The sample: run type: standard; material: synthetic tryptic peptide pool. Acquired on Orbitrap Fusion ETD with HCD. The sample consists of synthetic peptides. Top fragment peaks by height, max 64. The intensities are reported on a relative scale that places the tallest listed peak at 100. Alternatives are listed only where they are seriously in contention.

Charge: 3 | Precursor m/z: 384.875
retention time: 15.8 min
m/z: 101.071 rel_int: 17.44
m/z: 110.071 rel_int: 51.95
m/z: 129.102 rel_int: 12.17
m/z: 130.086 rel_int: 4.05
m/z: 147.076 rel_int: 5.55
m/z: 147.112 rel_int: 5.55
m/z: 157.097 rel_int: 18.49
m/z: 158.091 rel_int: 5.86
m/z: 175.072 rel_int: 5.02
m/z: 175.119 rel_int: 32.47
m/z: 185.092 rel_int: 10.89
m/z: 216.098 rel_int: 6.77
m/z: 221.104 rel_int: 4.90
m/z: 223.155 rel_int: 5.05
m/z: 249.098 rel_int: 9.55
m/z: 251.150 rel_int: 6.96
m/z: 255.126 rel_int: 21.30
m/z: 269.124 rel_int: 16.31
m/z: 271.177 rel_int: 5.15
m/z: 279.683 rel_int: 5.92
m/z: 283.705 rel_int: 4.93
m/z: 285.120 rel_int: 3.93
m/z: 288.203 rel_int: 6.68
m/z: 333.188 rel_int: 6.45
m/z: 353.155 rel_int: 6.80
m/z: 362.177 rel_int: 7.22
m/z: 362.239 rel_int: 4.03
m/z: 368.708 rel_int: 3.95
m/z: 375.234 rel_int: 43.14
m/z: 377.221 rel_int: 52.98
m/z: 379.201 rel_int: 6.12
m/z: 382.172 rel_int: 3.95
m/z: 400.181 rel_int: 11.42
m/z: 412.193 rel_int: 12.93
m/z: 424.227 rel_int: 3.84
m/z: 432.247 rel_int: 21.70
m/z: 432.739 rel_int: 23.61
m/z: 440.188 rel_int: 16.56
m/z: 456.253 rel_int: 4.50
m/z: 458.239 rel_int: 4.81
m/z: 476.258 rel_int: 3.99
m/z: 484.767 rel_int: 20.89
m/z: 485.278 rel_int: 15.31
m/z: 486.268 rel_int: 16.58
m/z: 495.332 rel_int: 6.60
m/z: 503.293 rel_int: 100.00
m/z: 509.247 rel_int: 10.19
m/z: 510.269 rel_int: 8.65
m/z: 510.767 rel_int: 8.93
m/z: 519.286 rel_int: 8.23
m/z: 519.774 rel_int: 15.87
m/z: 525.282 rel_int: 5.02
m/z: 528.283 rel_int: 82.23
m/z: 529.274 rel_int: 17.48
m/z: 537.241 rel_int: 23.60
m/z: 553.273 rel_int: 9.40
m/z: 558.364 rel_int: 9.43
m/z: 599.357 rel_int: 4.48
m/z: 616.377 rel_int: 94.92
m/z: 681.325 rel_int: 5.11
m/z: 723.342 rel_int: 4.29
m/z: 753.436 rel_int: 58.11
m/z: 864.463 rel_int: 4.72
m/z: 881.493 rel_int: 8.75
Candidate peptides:
  PSSQHLQSLR | 0.99
PTMs: none | Chemical formula: C48H81N17O16 | Theoretical neutral mass: 1151.6047 Da | Bonds covered: 9 of 9 | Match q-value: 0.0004 | Observed mass: 1151.603 Da | Peptide ends: one end was not made by the enzyme
Peaks accounted for: 503.293: y4, 616.377: y5, 528.283: y9++, 753.436: y6, 377.221: y6++, 110.071: imm H, 375.234: y3, 175.119: y1, 432.739: y7-NH3++, 537.241: b5, 432.247: y7-H2O++, 484.767: y8++, 157.097: a2, 101.071: imm Q, 486.268: y4-NH3, 440.188: internal-SSQH, 269.124: b5++, 519.774: y9-NH3++, 485.278: y4-H2O, 400.181: b4, 185.092: b2, 509.247: a5, 881.493: y7, 251.150: internal-HL, 353.155: internal-SQH, 216.098: internal-SQ, 288.203: y2, 379.201: p-NH3+++, 158.091: y1-NH3, 147.076: internal-SS-CO, 271.177: y2-NH3, 223.155: internal-HL-CO, 175.072: internal-SS, 864.463: y7-NH3, 476.258: y8-NH3++, 382.172: b4-H2O, 368.708: y6-NH3++